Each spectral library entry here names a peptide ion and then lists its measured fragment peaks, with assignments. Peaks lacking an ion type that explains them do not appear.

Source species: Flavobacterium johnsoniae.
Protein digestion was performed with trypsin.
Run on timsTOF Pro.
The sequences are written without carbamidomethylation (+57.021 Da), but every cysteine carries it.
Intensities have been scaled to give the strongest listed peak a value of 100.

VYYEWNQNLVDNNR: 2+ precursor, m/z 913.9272
263.137 5 b2
289.159 6 y2
403.204 9 y3
456.177 8 int. YYE
479.190 7 int. YEW
501.209 6 y4-NH3
518.231 90 y4
527.247 9 a4
555.243 27 b4
600.269 8 y5-NH3
617.298 42 y5
713.326 6 a5
730.388 23 y6
741.322 23 b5
844.420 40 y7
955.460 10 y8-NH3
966.401 8 b7-NH3
972.473 16 y8
983.424 7 b7
1069.503 6 y9-NH3
1086.526 47 y9
1097.466 8 b8
1193.519 8 b9-NH3
1210.557 9 b9
1272.608 24 y10
1309.625 6 b10
1564.719 28 y12
1826.844 100 parent
Reliability: very high, 99%

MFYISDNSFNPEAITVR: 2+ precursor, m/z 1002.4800
279.112 18 b2
375.235 50 y3
442.179 58 b3
488.322 19 y4
555.259 46 b4
642.293 11 b5
671.380 9 y6-NH3
725.350 37 y13²⁺
739.311 9 b6-H2O
757.322 9 b6
785.448 100 y7
854.918 12 y15-NH3²⁺
871.350 12 b7
899.501 65 y8
993.976 15 parent-NH3²⁺
1105.483 21 b9
1247.649 10 y11
1449.703 18 y13
1562.780 24 y14
Reliability: very high, 99%

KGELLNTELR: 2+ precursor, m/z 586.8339
271.170 2 b5²⁺
288.201 2 y2
315.165 3 b3
429.760 3 y7²⁺
434.233 2 b8-H2O²⁺
518.286 4 y4
541.336 1 b5
577.827 2 parent-H2O²⁺
578.319 11 parent-NH3²⁺
632.341 14 y5
745.422 11 y6
858.495 12 y7
868.440 1 b8-NH3
885.476 1 b8
987.554 2 y8
1172.663 100 parent
Reliability: very high, 99%